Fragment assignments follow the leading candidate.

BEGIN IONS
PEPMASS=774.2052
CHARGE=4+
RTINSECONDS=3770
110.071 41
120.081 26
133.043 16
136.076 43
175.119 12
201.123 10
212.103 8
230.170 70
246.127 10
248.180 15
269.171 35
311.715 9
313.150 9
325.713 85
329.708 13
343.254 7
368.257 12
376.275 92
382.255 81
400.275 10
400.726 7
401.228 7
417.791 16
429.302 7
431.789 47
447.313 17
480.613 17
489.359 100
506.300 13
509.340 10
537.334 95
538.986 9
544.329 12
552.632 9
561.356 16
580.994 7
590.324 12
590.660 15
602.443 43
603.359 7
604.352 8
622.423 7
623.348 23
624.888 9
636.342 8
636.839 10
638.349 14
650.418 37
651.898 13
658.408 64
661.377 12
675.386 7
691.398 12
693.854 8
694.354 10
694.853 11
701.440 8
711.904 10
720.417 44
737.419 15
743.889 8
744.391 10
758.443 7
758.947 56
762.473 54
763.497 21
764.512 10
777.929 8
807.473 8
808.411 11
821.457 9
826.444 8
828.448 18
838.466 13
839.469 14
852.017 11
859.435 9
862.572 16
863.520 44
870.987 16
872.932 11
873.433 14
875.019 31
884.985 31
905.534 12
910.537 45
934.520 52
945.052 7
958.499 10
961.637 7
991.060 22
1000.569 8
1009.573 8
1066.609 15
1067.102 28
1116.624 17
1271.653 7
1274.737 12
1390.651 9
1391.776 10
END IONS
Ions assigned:
* 489.359 = y2
* 537.334 = b3
* 376.275 = y1
* 325.713 = b4^2+
* 382.255 = b5^2+
* 230.170 = cleaved tag
* 762.473 = y4
* 431.789 = b6^2+
* 910.537 = b13^2+
* 863.520 = y5
* 602.443 = y3
* 110.071 = immonium H
* 650.418 = b4
* 269.171 = b3^2+
* 875.019 = b12^2+
* 1067.102 = b16^2+ isotope
* 763.497 = b5
* 1116.624 = y16^2+
* 862.572 = b6
* 133.043 = immonium C(cam)
* 1066.609 = b16^2+
* 1274.737 = y9
* 544.329 = int ADK[+229.1629]
* 852.017 = y11^2+
* 1391.776 = b11
* 400.275 = b2
* 201.123 = int VT
* 509.340 = a3
* 313.150 = int PTN
* 429.302 = int K[+229.1629]A
* 603.359 = b9^2+
* 945.052 = y13^2+
* 343.254 = b1
* 622.423 = a4
* 961.637 = b7
Peptide call: [+229.1629]-LGHILVVDEADK[+229.1629]APTNVTC[+57.0215]ILK[+229.1629]
ID confidence: very high, 99%
PTMs: a TMT 6/10/11-plex tag on the N-terminus, a TMT 6/10/11-plex tag on K12, carbamidomethylation on C19 and a TMT 6/10/11-plex tag on K22; Formula: C130[13C]12H240N31[15N]3O39S; Monoisotopic mass: 3092.7876 Da; Precursor mass error: +1.3 ppm; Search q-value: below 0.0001; From protein: von Willebrand factor A domain-containing protein 8 (Vwa8, Q8CC88); Residues: 839-860; Species: Mus musculus; Precursor neutral mass: 3092.792 Da

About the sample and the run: The sample was taken from Mus musculus. Recorded for this sample: strain: C57BL/6N; sex: male and female mixed in TMT set. Enzyme: trypsin. Recorded with HCD fragmentation (instrument: Orbitrap Exploris 240).